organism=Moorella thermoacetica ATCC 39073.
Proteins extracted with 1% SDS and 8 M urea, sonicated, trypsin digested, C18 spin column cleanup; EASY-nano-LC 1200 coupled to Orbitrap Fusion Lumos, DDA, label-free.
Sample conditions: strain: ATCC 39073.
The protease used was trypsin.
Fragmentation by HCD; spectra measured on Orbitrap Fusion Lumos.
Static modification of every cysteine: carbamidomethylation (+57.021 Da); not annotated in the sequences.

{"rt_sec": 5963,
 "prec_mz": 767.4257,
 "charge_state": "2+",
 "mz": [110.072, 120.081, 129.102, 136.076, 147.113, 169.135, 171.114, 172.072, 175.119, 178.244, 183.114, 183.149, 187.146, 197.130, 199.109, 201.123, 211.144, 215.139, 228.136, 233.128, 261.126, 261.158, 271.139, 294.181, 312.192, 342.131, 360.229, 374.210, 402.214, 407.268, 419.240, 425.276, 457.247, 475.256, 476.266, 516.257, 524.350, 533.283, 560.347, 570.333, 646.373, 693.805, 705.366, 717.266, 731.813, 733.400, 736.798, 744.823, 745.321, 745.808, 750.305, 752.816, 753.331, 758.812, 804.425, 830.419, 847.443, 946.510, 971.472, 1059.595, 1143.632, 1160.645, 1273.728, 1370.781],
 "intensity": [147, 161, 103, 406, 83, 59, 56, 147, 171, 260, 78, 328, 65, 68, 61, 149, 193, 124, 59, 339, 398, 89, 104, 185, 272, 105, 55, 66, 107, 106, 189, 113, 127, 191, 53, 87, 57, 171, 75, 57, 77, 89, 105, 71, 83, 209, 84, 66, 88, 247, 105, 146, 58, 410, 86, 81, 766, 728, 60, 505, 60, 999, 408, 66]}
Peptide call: YPITLVNSINPFR
Probability: 0.50
Competing matches: YPITLVNSLNPFR [0.50]
These differ only by I and L, which have the same mass.
Matched peaks, assuming the first: y1 at 175.119; y3 at 419.240; y4 at 533.283; y5 at 646.373; y6 at 733.400; y7 at 847.443; y8 at 946.510; y9 at 1059.595; y10 at 1160.645; y11 at 1273.728; y12 at 1370.781; b2 at 261.126; b3 at 374.210; b4 at 475.256; y3-NH3 at 402.214; y4-NH3 at 516.257; y7-NH3 at 830.419; b4-H2O at 457.247; b5-H2O at 570.333; a2 at 233.128; int. SI-H2O at 183.114; int. PI-CO at 183.149; int. IT-CO at 187.146; int. IT-H2O at 197.130; int. SI at 201.123; int. PI at 211.144; int. IT at 215.139; int. IN at 228.136; int. PIT-H2O at 294.181; int. PIT at 312.192; int. PITL at 425.276; imm F at 120.081; imm Y at 136.076